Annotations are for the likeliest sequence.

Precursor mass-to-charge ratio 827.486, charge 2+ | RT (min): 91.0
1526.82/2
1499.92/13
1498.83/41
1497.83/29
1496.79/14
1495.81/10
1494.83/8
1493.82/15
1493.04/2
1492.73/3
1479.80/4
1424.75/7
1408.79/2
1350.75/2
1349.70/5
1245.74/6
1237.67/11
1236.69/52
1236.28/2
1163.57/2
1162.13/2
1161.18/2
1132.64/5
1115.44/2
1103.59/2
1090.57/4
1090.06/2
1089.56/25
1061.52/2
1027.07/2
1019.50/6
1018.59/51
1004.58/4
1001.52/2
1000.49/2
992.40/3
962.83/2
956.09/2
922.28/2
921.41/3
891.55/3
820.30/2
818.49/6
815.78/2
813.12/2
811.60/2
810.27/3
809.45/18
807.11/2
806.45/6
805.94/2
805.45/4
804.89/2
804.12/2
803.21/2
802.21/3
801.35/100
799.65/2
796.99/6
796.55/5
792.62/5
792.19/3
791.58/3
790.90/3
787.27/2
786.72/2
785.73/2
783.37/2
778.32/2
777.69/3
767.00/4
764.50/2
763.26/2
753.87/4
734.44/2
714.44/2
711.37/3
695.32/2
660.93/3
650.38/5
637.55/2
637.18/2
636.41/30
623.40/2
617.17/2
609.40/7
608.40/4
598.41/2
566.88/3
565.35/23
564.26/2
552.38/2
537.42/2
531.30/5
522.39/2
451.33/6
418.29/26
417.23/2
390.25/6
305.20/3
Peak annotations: 650.38 y6, 1018.59 y10, 1089.56 y11 +A, 1236.69 y12 +F, 418.29 b1 +(+304.21)-L, 565.35 b2 +F, 636.41 b3 +A, 891.55 b6 +PTG, 1004.58 b7 +I, 1061.52 b8 +G, 1132.64 b9 +A, 1245.74 b10 +L, 1408.79 b11 +Y, 1479.80 b12 +A, 1001.52 y10-NH3, 390.25 a1, 537.42 a2, 608.40 a3, 806.45 a5, 818.49 p-H2O^2, 1019.50 y10 isotope, 1237.67 y12 isotope
Best match: (+304.21)-LFAPTGIGALYAR (99%)
PTMs: a TMTpro tag on the N-terminus
Explained intensity: 39%
Bonds covered: 10 of 12
Species: Streptomyces formicae

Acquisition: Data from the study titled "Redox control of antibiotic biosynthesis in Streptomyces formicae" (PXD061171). Sample origin: Streptomyces formicae. Sample conditions: material: whole-cell biomass; medium: SFM agar; time: 5 days growth. The proteins had been digested by trypsin. Acquisition details: instrument Orbitrap Eclipse, fragmentation CID. Fragment masses are of low resolution, good to about 0.5 m/z.